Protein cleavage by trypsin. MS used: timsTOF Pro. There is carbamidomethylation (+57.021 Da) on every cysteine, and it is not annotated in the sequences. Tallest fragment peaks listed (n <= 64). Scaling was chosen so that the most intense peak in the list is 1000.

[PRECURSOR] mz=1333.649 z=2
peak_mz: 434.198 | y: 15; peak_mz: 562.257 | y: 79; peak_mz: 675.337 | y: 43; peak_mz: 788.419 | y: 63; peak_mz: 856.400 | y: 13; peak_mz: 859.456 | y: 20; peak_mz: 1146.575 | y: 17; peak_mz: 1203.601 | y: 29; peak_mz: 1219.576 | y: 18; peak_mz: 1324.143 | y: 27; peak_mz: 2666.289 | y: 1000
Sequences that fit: {"ALDLEEGQSYLLMGDTAALIQSGDR": "90%"}
Chemical formula: C113H184N30O42S
Bonds covered: 9 of 24
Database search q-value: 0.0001
Neutral mass: 2665.283 Da
Fragment matches:
434.198 y4+
562.257 y5+ +Q
675.337 y6+ +I
788.419 y7+ +L
859.456 y8+ +A
1146.575 y11+ +DTA
1203.601 y12+ +G
856.400 b8+
1219.576 b11+ +SYL
2666.289 parent+